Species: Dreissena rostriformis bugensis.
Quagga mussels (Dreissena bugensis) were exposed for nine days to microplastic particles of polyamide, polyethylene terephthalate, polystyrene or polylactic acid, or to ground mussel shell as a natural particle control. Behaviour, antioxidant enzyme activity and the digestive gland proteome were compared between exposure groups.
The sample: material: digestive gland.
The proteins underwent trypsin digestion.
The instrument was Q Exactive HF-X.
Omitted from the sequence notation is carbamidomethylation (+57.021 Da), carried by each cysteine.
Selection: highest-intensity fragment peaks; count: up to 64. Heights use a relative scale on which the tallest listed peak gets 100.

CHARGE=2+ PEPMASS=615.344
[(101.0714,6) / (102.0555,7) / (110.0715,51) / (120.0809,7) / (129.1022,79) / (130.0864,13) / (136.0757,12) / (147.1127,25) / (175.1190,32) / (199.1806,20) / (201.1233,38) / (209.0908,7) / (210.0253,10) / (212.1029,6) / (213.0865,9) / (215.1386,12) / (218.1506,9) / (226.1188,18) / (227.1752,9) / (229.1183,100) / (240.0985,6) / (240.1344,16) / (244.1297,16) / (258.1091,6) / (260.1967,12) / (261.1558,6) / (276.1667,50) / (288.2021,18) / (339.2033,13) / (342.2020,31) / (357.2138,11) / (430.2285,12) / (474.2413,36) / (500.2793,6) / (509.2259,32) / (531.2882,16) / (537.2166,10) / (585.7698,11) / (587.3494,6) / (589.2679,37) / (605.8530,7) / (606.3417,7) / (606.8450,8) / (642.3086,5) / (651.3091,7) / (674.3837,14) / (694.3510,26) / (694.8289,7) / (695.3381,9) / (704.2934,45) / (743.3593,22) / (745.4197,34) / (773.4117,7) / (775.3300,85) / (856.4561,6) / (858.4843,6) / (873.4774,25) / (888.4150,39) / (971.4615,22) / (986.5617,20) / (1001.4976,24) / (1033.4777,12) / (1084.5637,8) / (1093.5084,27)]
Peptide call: DKLQAAVIDTR
Conf.: 99%
Next best: nothing close
Modified residues: none
Calculated mass: 1228.6776 Da
Intensity explained: 20%
Bonds covered: 6 of 10
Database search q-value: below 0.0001
Source protein: Uncharacterized protein (DPMN_159702, A0A9D4ENS5)
Annotation:
m/z 175.1190: y_1
m/z 276.1667: y_2
m/z 674.3837: y_6
m/z 745.4197: y_7
m/z 873.4774: y_8
m/z 986.5617: y_9
m/z 244.1297: b_2
m/z 357.2138: b_3
m/z 856.4561: y_8-17
m/z 226.1188: b_2-18
m/z 339.2033: b_3-18
m/z 606.3417: p-18(2+)
m/z 101.0714: imm Q
m/z 606.8450: p-18(2+) M+1